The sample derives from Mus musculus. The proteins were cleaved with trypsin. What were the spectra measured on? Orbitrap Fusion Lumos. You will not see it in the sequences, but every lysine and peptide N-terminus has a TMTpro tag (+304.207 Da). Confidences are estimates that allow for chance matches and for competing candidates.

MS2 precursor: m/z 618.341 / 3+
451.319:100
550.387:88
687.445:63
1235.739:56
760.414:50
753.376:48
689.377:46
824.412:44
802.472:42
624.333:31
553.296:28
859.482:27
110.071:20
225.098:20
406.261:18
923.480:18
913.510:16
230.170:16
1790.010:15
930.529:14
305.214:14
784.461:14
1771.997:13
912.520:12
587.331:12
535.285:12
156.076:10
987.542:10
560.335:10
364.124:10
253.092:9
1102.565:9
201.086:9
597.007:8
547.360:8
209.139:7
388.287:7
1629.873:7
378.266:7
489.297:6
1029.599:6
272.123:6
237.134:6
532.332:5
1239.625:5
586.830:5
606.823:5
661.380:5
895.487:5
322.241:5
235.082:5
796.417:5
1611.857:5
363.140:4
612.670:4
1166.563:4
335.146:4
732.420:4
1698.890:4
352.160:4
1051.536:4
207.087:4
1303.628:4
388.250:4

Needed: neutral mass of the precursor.
1852.001 Da [(m/z − 1.00728) × 3].

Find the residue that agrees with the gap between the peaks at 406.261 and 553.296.
Spacing 147.035 -> methionine (M) with oxidation, residue mass 147.035.

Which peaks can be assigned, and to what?
451.32 = y1, 550.39 = y2, 687.45 = y3, 802.47 = y4, 930.53 = y5, 1029.60 = y6, 406.26 = b1, 553.30 = b2, 624.33 = b3, 753.38 = b4, 824.41 = b5, 923.48 = b6, 1051.54 = b7, 1166.56 = b8, 1303.63 = b9, 784.46 = y4-H2O, 913.51 = y5-NH3, 489.30 = b2-CH4SO, 535.29 = b2-H2O, 560.34 = b3-CH4SO, 689.38 = b4-CH4SO, 760.41 = b5-CH4SO, 859.48 = b6-CH4SO, 987.54 = b7-CH4SO, 1102.57 = b8-CH4SO, 1239.63 = b9-CH4SO, 378.27 = a1, 796.42 = a5, 895.49 = a6, 597.01 = precursor-CH4SO^3, 612.67 = precursor-NH3^3, 201.09 = AE internal, 209.14 = HV-CO internal, 225.10 = N(deam)H-CO internal, 237.13 = HV internal, 253.09 = N(deam)H internal, 272.12 = AEA internal, 352.16 = N(deam)HV internal, 110.07 = H immonium, 305.21 = whole tag

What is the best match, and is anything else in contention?
TM(ox)AEAVQN(deam)HVK (confidence 0.99)

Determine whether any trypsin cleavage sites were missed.
Zero missed sites.

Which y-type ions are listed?
y1, y2, y3, y4, y5 and y6.